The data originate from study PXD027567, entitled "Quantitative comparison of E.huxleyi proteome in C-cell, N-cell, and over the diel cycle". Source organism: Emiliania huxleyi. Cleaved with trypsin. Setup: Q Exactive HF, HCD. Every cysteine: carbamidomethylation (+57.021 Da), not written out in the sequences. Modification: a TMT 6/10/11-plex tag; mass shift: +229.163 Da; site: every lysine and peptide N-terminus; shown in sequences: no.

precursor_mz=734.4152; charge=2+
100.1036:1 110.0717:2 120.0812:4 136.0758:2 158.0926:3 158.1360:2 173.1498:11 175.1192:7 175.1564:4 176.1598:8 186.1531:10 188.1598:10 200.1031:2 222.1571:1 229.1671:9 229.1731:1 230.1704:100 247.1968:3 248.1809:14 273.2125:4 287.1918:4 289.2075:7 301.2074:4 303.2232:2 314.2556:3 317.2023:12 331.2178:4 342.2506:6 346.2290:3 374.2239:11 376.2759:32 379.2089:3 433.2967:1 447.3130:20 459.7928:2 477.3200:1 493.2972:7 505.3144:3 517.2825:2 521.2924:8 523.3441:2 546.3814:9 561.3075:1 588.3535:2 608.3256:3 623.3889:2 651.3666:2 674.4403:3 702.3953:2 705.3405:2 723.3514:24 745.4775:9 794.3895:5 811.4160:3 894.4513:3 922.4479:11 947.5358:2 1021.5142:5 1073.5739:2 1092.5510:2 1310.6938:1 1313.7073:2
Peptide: SGFSDAQVAK 0.99
Modified residues: only the fixed ones
Chemical formula: C59[13C]8H108N14[15N]2O20
Mass error: +1.6 ppm
Matched intensity: 66%
Observed mass: 1466.816 Da
Residues whose order the peaks leave open: none
Peak identities: 230.17 (tag ion), 376.28 (y1), 723.35 (b5), 447.31 (y2), 317.20 (b1), 922.45 (b7), 374.22 (b2), 745.48 (y5), 546.38 (y3), 521.29 (b3), 493.30 (a3), 289.21 (a1), 1021.51 (b8), 794.39 (b6), 120.08 (immonium F), 608.33 (b4), 894.45 (a7), 346.23 (a2), 674.44 (y4), 1092.55 (b9), 200.10 (int. AQ), 947.54 (y7), 705.34 (b5-H2O)